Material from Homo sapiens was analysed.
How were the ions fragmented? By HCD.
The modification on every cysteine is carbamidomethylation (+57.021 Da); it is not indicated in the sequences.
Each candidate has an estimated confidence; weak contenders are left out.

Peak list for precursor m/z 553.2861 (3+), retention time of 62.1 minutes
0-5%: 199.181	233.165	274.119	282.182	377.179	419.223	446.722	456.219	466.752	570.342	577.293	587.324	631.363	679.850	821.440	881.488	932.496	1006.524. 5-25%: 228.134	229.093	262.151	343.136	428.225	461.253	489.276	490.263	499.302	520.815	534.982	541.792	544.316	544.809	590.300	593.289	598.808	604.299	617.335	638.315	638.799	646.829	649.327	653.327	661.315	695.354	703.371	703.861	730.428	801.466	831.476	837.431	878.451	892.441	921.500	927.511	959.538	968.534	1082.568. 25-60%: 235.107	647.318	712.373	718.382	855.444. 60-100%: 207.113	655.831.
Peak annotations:
mz,ion
489.276,y4+
617.335,y5+
718.382,y6+
855.444,y7+
428.225,y7++
968.534,y8+
1082.568,y9+
541.792,y9++
598.808,y10++
655.831,y11++
712.373,y12++
235.107,b2+
837.431,y7-H2O+
419.223,y7-H2O++
590.300,y10-NH3++
646.829,y11-H2O++
647.318,y11-NH3++
703.371,y12-H2O++
703.861,y12-NH3++
207.113,a2+
228.134,int(IN)
229.093,int(NN)
343.136,int(NNN)
456.219,int(INNN)
Possible sequences: {"SFINNNLHTQSLNR": 0.99}
Protein: Dual E2 ubiquitin-conjugating enzyme/E3 ubiquitin-protein ligase BIRC6 (BIRC6, Q9NR09) | Protein positions: 2202-2215 | Neutral mass: 1656.836 Da